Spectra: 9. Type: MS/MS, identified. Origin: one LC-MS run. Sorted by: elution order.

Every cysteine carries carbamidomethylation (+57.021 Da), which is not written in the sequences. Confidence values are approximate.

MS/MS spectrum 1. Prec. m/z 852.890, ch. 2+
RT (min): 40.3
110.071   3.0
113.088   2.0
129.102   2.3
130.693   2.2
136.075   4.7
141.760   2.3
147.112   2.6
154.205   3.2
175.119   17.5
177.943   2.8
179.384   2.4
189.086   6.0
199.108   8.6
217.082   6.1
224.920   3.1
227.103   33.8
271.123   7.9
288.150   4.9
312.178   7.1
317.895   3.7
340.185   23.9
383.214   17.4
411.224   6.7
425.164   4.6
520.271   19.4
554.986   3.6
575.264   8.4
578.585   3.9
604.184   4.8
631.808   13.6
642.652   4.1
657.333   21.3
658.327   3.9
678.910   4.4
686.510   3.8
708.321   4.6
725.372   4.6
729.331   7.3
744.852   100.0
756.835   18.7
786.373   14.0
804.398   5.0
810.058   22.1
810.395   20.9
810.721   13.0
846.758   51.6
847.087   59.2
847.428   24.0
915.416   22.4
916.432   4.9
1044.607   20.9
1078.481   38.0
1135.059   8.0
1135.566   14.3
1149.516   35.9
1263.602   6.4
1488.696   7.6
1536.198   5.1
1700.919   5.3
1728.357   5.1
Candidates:
1) SQ[Deamidated]PELAYEEHHAHR	99%
Neutral mass: 1703.765 Da
Peak assignments: 110.071 = imm H, 136.075 = imm Y, 175.119 = y1, 189.086 = a2, 199.108 = internal-Q[Deamidated]P-CO, 217.082 = b2, 227.103 = internal-Q[Deamidated]P, 312.178 = y2, 340.185 = internal-PEL, 383.214 = y3, 411.224 = internal-PELA, 425.164 = b4-H2O, 520.271 = y4, 575.264 = y9 2+, 631.808 = y10 2+, 657.333 = y5, 744.852 = y12 2+, 756.835 = b13-H2O 2+, 786.373 = y6, 915.416 = y7, 1078.481 = y8, 1149.516 = y9, 1488.696 = y12

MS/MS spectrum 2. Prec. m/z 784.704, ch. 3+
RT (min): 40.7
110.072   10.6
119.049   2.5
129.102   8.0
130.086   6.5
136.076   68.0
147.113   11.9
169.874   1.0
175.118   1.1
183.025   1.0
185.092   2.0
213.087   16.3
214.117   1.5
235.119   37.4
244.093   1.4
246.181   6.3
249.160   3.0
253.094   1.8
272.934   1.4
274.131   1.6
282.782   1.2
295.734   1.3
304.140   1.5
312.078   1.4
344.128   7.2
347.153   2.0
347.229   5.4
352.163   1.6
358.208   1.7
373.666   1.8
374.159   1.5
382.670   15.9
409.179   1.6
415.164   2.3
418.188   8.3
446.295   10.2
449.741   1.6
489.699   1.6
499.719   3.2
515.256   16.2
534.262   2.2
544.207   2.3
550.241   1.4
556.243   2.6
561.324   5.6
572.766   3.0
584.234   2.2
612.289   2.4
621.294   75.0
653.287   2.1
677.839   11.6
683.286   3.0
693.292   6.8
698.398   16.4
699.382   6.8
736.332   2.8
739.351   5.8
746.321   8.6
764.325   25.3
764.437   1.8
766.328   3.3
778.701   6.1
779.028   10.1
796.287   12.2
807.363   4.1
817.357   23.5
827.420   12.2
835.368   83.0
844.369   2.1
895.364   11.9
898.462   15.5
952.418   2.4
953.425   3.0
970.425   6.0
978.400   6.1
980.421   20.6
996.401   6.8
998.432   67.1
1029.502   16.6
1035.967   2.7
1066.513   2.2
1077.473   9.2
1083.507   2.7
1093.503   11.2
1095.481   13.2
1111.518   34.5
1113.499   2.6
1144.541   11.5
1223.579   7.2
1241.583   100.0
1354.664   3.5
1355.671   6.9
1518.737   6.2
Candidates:
1) HPSQENAAYLPDMAEHDVTVK	99%
Neutral mass: 2351.090 Da
Peak assignments: 110.072 = imm H, 129.102 = y1-H2O, 130.086 = y1-NH3, 136.076 = imm Y, 147.113 = y1, 185.092 = internal-PS, 213.087 = internal-PD, 235.119 = b2, 244.093 = internal-EN, 246.181 = y2, 253.094 = internal-HD, 304.140 = b3-H2O, 344.128 = internal-PDM, 347.153 = b6 2+, 347.229 = y3, 352.163 = internal-HDV, 373.666 = b7-H2O 2+, 374.159 = b7-NH3 2+, 382.670 = b7 2+, 409.179 = b8-H2O 2+, 415.164 = internal-PDMA, 418.188 = b8 2+, 446.295 = y4, 449.741 = y8 2+, 499.719 = b9 2+, 515.256 = y9 2+, 544.207 = internal-PDMAE, 561.324 = y5, 572.766 = y10 2+, 612.289 = y11-H2O 2+, 621.294 = y11 2+, 677.839 = y12 2+, 693.292 = b6, 736.332 = a7, 746.321 = b7-H2O, 764.325 = b7, 778.701 = p-H2O 3+, 779.028 = p-NH3 3+, 817.357 = b8-H2O, 827.420 = y7, 835.368 = b8, 898.462 = y8, 980.421 = b9-H2O, 998.432 = b9, 1029.502 = y9, 1093.503 = b10-H2O, 1111.518 = b10, 1144.541 = y10, 1223.579 = y11-H2O, 1241.583 = y11, 1354.664 = y12

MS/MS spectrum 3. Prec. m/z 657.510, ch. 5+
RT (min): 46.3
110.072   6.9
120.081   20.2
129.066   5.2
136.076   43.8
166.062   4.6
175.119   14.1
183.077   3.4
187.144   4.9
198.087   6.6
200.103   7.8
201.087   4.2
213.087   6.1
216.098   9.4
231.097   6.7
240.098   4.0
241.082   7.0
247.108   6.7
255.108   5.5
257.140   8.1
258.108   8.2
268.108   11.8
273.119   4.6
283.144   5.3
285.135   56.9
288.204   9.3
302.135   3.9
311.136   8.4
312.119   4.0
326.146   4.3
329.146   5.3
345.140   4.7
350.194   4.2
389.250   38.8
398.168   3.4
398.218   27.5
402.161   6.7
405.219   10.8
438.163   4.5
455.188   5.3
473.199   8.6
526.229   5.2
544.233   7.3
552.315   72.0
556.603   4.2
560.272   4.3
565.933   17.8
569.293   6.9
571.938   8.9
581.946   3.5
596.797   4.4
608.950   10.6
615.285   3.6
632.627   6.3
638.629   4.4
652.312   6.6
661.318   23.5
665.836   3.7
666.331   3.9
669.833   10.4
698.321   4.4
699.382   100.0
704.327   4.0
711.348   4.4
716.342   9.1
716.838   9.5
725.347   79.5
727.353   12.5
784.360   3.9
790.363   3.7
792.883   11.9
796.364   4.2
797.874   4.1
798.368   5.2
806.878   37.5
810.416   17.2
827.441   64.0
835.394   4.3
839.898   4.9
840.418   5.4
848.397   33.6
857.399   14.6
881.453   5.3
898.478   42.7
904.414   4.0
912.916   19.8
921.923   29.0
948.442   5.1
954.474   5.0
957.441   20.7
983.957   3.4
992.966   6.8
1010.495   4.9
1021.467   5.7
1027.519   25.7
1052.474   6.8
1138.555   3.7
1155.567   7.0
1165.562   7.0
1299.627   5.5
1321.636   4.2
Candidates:
1) FHIGSNALNHTEQYTEAAGSQEAQFYTLR	90%
Neutral mass: 3282.514 Da
Peak assignments: 110.072 = imm H, 120.081 = imm F, 129.066 = internal-AG, 136.076 = imm Y, 175.119 = y1, 183.077 = internal-EA-H2O, 198.087 = internal-SQ-H2O, 200.103 = internal-AQ, 201.087 = internal-EA, 213.087 = internal-TE-H2O, 216.098 = internal-SQ, 231.097 = internal-TE, 240.098 = internal-EQ-H2O, 255.108 = internal-SNA-H2O, 257.140 = a2, 258.108 = internal-EQ, 273.119 = internal-SNA, 285.135 = b2, 288.204 = y2, 302.135 = internal-TEA, 311.136 = internal-QEA-H2O, 329.146 = internal-QEA, 345.140 = internal-SQE, 350.194 = y5 2+, 389.250 = y3, 398.218 = b3, 402.161 = internal-GSQE, 405.219 = y6-H2O 2+, 552.315 = y4, 569.293 = y9-H2O 2+, 571.938 = b15 3+, 596.797 = b11 2+, 638.629 = b17 3+, 652.312 = b12-H2O 2+, 661.318 = b12 2+, 699.382 = y5, 716.342 = b13-H2O 2+, 716.838 = b13-NH3 2+, 725.347 = b13 2+, 727.353 = b7, 797.874 = b14-H2O 2+, 798.368 = b14-NH3 2+, 806.878 = b14 2+, 810.416 = y6-NH3, 827.441 = y6, 848.397 = b15-H2O 2+, 857.399 = b15 2+, 881.453 = y7-NH3, 898.478 = y7, 912.916 = b16-H2O 2+, 921.923 = b16 2+, 948.442 = b17-H2O 2+, 954.474 = b9, 957.441 = b17 2+, 983.957 = b18-H2O 2+, 992.966 = b18 2+, 1010.495 = y8-NH3, 1021.467 = b19 2+, 1027.519 = y8, 1138.555 = y9-NH3, 1155.567 = y9, 1299.627 = y11, 1321.636 = b12

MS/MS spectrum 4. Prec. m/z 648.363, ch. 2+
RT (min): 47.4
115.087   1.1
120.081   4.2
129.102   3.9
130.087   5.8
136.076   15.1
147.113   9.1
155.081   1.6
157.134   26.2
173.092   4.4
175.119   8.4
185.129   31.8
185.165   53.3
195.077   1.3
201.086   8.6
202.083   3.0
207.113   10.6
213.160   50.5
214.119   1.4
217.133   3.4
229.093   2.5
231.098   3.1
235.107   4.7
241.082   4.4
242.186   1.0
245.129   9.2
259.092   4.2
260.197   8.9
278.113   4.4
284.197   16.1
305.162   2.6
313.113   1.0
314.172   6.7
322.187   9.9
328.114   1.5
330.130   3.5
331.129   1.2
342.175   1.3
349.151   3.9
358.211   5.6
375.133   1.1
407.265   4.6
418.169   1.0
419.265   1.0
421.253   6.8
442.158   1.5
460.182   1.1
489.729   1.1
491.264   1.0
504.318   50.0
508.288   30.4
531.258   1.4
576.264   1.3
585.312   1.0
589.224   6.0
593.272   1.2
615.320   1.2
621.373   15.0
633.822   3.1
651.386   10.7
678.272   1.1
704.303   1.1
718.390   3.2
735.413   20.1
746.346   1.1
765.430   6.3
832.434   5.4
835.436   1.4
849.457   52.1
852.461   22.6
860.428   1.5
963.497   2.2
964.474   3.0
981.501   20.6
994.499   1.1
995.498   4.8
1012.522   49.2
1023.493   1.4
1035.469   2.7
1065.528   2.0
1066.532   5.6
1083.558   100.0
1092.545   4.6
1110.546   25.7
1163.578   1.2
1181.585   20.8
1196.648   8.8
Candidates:
1) VLAYNNLSVFR	99%
Neutral mass: 1294.711 Da
Peak assignments: 120.081 = imm F, 136.076 = imm Y, 157.134 = internal-LA-CO, 175.119 = y1, 185.129 = internal-LA, 185.165 = a2, 207.113 = internal-AY-CO, 213.160 = b2, 229.093 = internal-NN, 235.107 = internal-AY, 278.113 = internal-YN, 284.197 = b3, 305.162 = y2-NH3, 322.187 = y2, 342.175 = internal-NNL, 349.151 = internal-AYN, 421.253 = y3, 491.264 = y4-NH3, 508.288 = y4, 621.373 = y5, 718.390 = y6-NH3, 735.413 = y6, 832.434 = y7-NH3, 849.457 = y7, 995.498 = y8-NH3, 1012.522 = y8, 1066.532 = y9-NH3, 1083.558 = y9, 1196.648 = y10

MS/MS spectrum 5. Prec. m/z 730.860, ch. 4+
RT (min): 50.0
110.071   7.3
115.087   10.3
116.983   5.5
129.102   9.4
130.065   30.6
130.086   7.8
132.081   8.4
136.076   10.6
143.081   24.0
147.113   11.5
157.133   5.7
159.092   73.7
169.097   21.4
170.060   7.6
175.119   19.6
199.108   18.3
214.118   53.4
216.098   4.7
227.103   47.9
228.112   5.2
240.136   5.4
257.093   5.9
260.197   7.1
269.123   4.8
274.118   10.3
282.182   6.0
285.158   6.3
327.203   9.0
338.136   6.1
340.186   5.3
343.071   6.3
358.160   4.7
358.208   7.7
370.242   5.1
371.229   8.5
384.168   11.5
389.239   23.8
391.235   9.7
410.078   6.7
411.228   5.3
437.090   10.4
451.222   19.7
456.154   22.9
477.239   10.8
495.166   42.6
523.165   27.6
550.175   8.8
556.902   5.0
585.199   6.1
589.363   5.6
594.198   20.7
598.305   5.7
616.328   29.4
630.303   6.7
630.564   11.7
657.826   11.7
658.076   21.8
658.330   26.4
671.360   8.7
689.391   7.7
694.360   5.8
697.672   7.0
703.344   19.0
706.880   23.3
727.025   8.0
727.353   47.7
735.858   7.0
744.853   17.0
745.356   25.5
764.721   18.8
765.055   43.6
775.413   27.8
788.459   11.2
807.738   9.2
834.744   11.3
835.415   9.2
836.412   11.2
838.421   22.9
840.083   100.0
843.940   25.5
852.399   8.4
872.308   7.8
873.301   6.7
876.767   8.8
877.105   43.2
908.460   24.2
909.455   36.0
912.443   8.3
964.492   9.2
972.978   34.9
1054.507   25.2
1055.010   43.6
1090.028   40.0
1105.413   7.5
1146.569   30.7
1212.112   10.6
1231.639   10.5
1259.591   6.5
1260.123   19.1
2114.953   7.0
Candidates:
1) WSQPELAYEEHHAHRVLTHFFER with an M+1 precursor	90%
Neutral mass: 2919.411 Da (M+1 peak)
Peak assignments: 110.071 = imm H, 136.076 = imm Y, 159.092 = imm W, 175.119 = y1, 274.118 = b2, 340.186 = internal-PEL, 384.168 = b3-H2O, 451.222 = y3, 598.305 = y4, 671.360 = y10 2+, 703.344 = y16 3+, 706.880 = y11 2+, 727.025 = y17 3+, 727.353 = y17 3+ iso1, 764.721 = y18 3+, 765.055 = y18 3+ iso1, 775.413 = y12 2+, 807.738 = y19 3+, 835.415 = y13-NH3 2+, 836.412 = y6, 840.083 = y20 3+, 843.940 = y13 2+, 908.460 = y14 2+, 972.978 = y15 2+, 1054.507 = y16 2+, 1055.010 = y16 2+ iso1, 1090.028 = y17 2+, 1146.569 = y18 2+

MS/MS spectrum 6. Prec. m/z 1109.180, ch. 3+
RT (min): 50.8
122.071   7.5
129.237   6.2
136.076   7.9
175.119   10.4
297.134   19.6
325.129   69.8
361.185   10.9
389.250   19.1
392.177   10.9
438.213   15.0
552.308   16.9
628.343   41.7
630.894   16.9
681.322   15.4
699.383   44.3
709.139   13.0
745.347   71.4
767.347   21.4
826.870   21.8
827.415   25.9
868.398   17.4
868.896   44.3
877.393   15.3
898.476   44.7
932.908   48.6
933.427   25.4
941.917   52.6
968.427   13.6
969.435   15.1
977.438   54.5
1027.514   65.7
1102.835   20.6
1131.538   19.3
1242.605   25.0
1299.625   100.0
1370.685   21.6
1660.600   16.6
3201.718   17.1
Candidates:
1) [Acetyl]-FHIGSNALNHTEQYTEAAGSQEAQFYTLR	90%
Neutral mass: 3324.518 Da
Peak assignments: 136.076 = imm Y, 175.119 = y1, 389.250 = y3, 552.308 = y4, 699.383 = y5, 898.476 = y7, 969.435 = b17-H2O 2+, 1027.514 = y8, 1242.605 = y10, 1299.625 = y11, 1370.685 = y12

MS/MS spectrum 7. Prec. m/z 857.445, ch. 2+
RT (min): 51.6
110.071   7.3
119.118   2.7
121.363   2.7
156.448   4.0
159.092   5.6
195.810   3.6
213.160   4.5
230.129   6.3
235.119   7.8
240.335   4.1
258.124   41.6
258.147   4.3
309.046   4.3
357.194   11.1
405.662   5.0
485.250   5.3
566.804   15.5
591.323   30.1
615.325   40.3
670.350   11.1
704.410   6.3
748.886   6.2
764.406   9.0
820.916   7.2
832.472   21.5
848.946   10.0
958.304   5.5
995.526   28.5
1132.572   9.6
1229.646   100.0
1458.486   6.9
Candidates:
1) WAVQPHYQLPTAFR	99%
Neutral mass: 1712.875 Da
Peak assignments: 110.071 = imm H, 159.092 = imm W, 230.129 = a2, 235.119 = internal-PH, 258.124 = b2, 357.194 = b3, 485.250 = b4, 566.804 = y9 2+, 591.323 = y5, 615.325 = y10 2+, 670.350 = y11-H2O 2+, 704.410 = y6, 764.406 = y13 2+, 832.472 = y7, 848.946 = p-NH3 2+, 995.526 = y8, 1132.572 = y9, 1229.646 = y10

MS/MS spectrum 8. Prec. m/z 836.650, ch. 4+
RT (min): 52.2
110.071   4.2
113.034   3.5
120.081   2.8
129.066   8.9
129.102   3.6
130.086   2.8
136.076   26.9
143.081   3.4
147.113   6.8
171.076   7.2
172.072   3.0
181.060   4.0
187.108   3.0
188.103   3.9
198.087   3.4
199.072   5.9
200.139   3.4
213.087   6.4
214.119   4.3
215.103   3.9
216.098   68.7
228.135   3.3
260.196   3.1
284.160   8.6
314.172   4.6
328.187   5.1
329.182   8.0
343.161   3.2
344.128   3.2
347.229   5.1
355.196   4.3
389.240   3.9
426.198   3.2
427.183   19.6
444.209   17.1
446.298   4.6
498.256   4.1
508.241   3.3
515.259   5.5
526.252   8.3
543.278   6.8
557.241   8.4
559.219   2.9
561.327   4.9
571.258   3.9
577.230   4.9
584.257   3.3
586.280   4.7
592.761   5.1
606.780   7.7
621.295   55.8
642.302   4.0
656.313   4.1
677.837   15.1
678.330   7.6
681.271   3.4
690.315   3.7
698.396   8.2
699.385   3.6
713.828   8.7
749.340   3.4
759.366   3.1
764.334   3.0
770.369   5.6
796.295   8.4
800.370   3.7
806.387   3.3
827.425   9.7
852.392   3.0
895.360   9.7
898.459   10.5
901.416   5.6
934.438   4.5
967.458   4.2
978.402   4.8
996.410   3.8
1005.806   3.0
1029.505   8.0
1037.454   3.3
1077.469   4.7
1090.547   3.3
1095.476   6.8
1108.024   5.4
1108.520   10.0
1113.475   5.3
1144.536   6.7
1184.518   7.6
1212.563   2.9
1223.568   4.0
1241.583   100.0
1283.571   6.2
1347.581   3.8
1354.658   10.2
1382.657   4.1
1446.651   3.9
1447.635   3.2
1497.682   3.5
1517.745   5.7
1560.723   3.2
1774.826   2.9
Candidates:
1) TNLDVVFMAHPSQENAAYLPDMAEHDVTVK with an M+1 precursor	85%
Neutral mass: 3342.571 Da (M+1 peak)
Peak assignments: 110.071 = imm H, 120.081 = imm F, 129.102 = y1-H2O, 130.086 = y1-NH3, 136.076 = imm Y, 143.081 = internal-AA, 147.113 = y1, 187.108 = internal-DV-CO, 188.103 = a2, 198.087 = b2-H2O, 199.072 = b2-NH3, 200.139 = internal-NL-CO, 213.087 = internal-PD, 215.103 = internal-DV, 216.098 = b2, 228.135 = internal-NL, 314.172 = internal-DVV, 328.187 = internal-LDV, 329.182 = b3, 343.161 = internal-NLD, 344.128 = internal-PDM, 347.229 = y3, 426.198 = b4-H2O, 427.183 = b4-NH3, 444.209 = b4, 446.298 = y4, 515.259 = y9 2+, 526.252 = b5-NH3, 543.278 = b5, 561.327 = y5, 621.295 = y11 2+, 677.837 = y12 2+, 681.271 = internal-PDMAEH, 759.366 = y13 2+, 827.425 = y7, 898.459 = y8, 1029.505 = y9, 1108.024 = y20 2+, 1108.520 = y20 2+ iso1, 1144.536 = y10, 1223.568 = y11-H2O, 1241.583 = y11, 1354.658 = y12

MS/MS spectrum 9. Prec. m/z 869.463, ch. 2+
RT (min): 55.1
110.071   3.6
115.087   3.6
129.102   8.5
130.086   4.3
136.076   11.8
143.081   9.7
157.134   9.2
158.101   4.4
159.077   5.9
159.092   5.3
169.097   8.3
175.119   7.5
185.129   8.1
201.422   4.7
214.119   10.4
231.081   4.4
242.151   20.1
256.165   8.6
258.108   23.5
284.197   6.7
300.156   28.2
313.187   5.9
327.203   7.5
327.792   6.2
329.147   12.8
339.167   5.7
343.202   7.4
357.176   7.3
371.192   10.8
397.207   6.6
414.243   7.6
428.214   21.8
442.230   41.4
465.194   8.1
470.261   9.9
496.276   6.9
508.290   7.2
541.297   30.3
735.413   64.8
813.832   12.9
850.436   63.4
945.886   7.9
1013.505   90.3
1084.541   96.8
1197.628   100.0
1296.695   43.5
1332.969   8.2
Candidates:
1) ALDAAVLAYN[Deamidated]NLSVFR	98%
Neutral mass: 1736.911 Da
Peak assignments: 115.087 = internal-AA-CO, 136.076 = imm Y, 143.081 = internal-AA, 157.134 = a2, 175.119 = y1, 185.129 = b2, 242.151 = internal-AAV, 258.108 = internal-DAA, 284.197 = internal-AVL, 300.156 = b3, 357.176 = internal-DAAV, 371.192 = b4, 442.230 = b5, 508.290 = y4, 541.297 = b6, 735.413 = y6, 850.436 = y7, 1013.505 = y8, 1084.541 = y9, 1197.628 = y10, 1296.695 = y11

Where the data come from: The analysed material came from Homo sapiens. The method of fragmentation was HCD.